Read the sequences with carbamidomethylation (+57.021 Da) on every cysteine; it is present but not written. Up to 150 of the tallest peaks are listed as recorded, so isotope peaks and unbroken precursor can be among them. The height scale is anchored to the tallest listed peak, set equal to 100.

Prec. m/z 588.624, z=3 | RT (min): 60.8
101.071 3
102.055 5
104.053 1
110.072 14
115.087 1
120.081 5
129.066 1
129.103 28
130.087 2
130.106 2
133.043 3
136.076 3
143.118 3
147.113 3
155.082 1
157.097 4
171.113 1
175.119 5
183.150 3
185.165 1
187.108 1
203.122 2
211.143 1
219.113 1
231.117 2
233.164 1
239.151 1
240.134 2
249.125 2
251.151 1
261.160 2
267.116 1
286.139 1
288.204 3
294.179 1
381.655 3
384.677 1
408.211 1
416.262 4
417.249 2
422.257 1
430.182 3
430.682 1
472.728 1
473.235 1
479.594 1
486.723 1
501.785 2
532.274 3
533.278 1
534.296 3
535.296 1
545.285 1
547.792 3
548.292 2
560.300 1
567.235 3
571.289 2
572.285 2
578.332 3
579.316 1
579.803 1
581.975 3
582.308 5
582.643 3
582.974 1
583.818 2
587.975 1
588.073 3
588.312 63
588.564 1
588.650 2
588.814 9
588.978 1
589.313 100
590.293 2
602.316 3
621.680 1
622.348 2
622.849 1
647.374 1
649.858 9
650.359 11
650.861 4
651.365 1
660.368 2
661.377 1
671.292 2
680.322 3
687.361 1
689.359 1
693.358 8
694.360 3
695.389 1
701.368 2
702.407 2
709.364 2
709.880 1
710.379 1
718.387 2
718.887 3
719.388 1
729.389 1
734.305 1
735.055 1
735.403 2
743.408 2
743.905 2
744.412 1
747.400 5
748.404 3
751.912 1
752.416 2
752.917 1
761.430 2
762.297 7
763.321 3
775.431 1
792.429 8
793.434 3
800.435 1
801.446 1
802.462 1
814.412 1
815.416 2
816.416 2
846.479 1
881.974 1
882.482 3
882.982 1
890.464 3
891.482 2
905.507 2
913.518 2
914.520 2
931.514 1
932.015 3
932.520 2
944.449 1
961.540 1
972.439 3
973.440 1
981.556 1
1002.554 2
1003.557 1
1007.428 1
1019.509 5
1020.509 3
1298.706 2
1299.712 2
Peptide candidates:
* GRVCECPLVDGVQFK [high]
Modifications: only the fixed ones | Cleavages seen: 9 of 14 | Order taken from the database: G1-C4, E5-C6, V12-Q13
Annotated peaks: y1-18 (129.10); y7 (792.43); y6 (693.36); b6 (762.30); F immonium (120.08); E immonium (102.06); y1 (147.11); Q immonium (101.07); C(cam) immonium (133.04); b7^2+ (430.18); y7 iso1 (793.43); b8 (972.44); y5 (578.33); b6^2+ (381.66); y6 iso1 (694.36); y9 (1002.55); y1-17 (130.09); y1-18 iso1 (130.11); y4^2+ (261.16); y9^2+ (501.79); y8 (905.51); a8 (944.45); b8 iso1 (973.44); a6 (734.31); b4 (473.24); b8^2+ (486.72); y9 iso1 (1003.56); b7^2+ iso1 (430.68); y2 (294.18)

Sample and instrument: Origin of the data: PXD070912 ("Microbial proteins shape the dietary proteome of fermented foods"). The sample: material: tempeh; extract: SDS lysate, S-Trap tryptic peptides. Cleaved with trypsin. Instrument: Orbitrap Exploris 480; fragmentation: HCD.